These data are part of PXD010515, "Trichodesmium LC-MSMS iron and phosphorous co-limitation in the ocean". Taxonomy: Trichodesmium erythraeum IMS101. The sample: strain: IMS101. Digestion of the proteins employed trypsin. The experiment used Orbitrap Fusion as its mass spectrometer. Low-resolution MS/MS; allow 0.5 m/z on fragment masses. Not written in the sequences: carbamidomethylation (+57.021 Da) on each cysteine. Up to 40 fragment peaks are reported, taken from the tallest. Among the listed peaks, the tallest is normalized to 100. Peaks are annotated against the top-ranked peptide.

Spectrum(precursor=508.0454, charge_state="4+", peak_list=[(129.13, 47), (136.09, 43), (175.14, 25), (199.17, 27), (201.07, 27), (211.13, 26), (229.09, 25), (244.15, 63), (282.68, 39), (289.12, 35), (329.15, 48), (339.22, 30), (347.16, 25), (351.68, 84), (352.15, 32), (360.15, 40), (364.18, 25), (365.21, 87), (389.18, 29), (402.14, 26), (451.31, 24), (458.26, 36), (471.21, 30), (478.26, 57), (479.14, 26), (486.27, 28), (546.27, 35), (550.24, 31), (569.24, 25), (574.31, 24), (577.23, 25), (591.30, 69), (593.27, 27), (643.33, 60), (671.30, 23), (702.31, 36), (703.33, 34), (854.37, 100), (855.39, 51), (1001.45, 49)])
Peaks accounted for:
244.15 → y2 +PK
546.27 → y5 +NST
643.33 → y6 +P
854.37 → y8 +PN
1001.45 → y9 +F
365.21 → b3 +VQH
478.26 → b4 +I
591.30 → b5 +I
129.13 → y1-H2O
211.13 → b2-NH3
347.16 → b3-H2O
574.31 → b5-NH3
855.39 → y8 13C
Ranked matches:
#1 VQHIIVPLKFPNPNSTPK	90%
Molecular formula: C95H153N25O24; Calculated monoisotopic mass: 2028.1520 Da; Mass error: +0.2 ppm; Matched intensity: 44%; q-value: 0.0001; Protein: F420-0:Gamma-glutamyl ligase (Tery_4381, Q10WK3); Protein's organism: Trichodesmium erythraeum; Measured neutral mass: 2028.152 Da; Residues whose order the peaks leave open: V1-H3, V6-K9, P11-N12, N14-T16, P17-K18